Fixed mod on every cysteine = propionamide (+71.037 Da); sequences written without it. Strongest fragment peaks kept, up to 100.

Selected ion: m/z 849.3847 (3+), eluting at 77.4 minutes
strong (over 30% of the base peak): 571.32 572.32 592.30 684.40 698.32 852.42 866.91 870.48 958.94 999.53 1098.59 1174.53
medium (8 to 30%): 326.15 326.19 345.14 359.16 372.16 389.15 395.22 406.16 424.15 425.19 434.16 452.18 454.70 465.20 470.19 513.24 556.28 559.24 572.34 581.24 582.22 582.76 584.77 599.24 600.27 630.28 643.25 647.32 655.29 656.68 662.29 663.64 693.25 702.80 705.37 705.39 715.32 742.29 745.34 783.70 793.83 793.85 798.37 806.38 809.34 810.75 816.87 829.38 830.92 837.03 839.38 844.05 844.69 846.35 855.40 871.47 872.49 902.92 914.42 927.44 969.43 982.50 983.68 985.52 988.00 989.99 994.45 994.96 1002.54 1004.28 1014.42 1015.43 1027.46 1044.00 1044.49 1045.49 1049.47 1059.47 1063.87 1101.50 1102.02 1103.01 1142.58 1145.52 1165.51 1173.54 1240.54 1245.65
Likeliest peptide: AEGSDVANAVLDGADCIM[Oxidation]LSGETAK plus a sodium ion in place of a proton (+21.982 Da), site not determined
Reliability: low
Precursor neutral mass: 2545.132 Da
Matched peaks: y18^2+ = 958.94; y8 = 852.42; y6 = 592.30; y19^2+ iso1 = 994.96; y7 = 705.37; y20^2+ = 1044.00; y21^2+ = 1101.50; b6 = 559.24; y23^2+ = 1173.54; y15^2+ = 816.87; b10 = 914.42; y19^2+ = 994.45; b4 = 345.14; b7 = 630.28; y13^2+ = 702.80

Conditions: Sample source (organism): Homo sapiens. Sample conditions: material: cerebral cortex; clinical group: chronic traumatic encephalopathy; extract: sarkosyl-insoluble fraction. Protease: trypsin. The data come from timsTOF Pro.